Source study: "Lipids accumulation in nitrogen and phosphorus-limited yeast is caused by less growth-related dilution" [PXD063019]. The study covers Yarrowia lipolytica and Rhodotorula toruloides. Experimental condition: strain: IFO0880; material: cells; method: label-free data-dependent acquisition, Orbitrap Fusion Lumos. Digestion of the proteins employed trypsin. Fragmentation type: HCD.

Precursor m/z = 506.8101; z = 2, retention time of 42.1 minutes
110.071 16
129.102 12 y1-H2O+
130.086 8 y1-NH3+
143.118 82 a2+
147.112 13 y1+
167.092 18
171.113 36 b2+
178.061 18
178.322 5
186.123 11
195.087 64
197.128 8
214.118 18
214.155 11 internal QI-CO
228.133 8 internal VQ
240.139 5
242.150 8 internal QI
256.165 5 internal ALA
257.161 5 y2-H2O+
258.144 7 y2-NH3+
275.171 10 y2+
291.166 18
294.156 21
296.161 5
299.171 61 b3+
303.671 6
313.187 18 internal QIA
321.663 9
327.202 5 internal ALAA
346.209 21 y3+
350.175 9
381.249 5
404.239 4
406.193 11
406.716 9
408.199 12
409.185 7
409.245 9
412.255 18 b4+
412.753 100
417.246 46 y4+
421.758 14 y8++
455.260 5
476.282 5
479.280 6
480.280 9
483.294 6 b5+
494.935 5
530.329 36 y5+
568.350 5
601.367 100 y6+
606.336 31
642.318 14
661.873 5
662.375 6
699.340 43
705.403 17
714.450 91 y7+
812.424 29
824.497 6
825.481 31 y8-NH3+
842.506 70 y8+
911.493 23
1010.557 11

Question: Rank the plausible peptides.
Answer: AVQIALAAQK, probability 99%
Likely co-fragmented peptide: GHVNVVVIGHVDSGK (3+, m/z 506.28): b2+ 195.09, y3+ 291.17, b3+ 294.16, y4+ 406.19, b4+ 408.20, b6+ 606.34, y6+ 642.32, y7+ 699.34, b7+ 705.40, y8+ 812.42, y9+ 911.49, y10+ 1010.56